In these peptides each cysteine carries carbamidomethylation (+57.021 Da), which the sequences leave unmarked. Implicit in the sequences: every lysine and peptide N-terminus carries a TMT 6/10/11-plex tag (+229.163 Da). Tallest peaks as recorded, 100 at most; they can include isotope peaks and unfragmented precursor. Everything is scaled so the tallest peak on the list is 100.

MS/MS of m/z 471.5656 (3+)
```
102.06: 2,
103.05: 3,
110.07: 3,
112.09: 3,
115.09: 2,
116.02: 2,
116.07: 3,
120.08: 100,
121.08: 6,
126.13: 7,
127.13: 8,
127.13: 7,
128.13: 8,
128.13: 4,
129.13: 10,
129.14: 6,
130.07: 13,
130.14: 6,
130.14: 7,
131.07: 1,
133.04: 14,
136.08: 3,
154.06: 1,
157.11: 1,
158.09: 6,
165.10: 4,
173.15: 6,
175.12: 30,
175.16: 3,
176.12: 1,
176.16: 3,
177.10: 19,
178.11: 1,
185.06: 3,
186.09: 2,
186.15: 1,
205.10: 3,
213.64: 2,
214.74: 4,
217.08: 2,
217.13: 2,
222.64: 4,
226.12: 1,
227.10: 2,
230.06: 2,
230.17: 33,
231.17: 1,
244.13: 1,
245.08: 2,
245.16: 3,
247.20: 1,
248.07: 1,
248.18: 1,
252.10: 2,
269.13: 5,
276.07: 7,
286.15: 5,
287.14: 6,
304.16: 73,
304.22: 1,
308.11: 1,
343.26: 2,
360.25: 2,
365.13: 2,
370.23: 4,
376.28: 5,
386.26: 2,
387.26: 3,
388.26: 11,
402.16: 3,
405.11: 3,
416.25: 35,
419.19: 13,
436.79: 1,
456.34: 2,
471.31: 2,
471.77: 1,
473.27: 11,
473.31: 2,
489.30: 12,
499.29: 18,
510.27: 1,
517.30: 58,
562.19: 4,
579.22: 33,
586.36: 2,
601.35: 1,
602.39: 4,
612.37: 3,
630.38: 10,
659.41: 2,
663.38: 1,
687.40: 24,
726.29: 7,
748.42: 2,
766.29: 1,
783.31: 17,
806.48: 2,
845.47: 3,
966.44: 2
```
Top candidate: WTLGFCDER
Assignment confidence: secure
PTMs: only the fixed ones
Precursor mass error: -0.5 ppm
Share of listed intensity explained: 83%
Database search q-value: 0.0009
Protein's organism: Homo sapiens
Fragment assignments: immonium E 102.06; immonium R-17 112.09; immonium F 120.08; immonium F iso1 121.08; reporter ion 126.13; reporter ion 127.13; reporter ion 127.13; reporter ion 128.13; reporter ion 128.13; reporter ion 129.13; reporter ion 129.14; reporter ion 130.14; reporter ion 130.14; immonium C(cam) 133.04; y1-18 157.11; y1-17 158.09; y1 175.12; y1 iso1 176.12; internal-GF-28 177.10; internal-GF-28 iso1 178.11; internal-GF 205.10; internal-DE-28 217.08; tag ion 230.17; tag ion iso1 231.17; internal-DE 245.08; internal-CD-28 248.07; internal-CD 276.07; y2-18 286.15; y2-17 287.14; y2 304.16; internal-FC 308.11; internal-GFC 365.13; a1 388.26; y3-17 402.16; internal-CDE 405.11; b1 416.25; y3 419.19; a2 489.30; b2-18 499.29; b2 517.30; y4-17 562.19; y4 579.22; a3 602.39; b3-18 612.37; b3 630.38; a4 659.41; b4 687.40; y5 726.29; y6-17 766.29; y6 783.31

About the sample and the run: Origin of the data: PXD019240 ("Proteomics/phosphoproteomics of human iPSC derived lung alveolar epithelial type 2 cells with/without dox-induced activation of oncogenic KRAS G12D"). The sample is from Homo sapiens. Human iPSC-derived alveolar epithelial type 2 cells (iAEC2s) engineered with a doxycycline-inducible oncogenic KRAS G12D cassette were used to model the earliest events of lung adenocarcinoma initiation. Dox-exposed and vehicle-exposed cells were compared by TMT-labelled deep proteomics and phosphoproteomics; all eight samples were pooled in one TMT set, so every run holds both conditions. The sample: strain: iPSC line with NKX2-1 GFP and SFTPC tdTomato reporters; material: iPSC-derived alveolar epithelial type 2 cells; genotype: doxycycline-inducible KRAS G12D in AAVS1; extract: whole proteome; tmt mix: doxycycline vs vehicle. Protein digestion was performed with trypsin. MS used: Q Exactive HF-X. Fragment peaks have been charge-reduced to 1+ wherever their charge could be determined.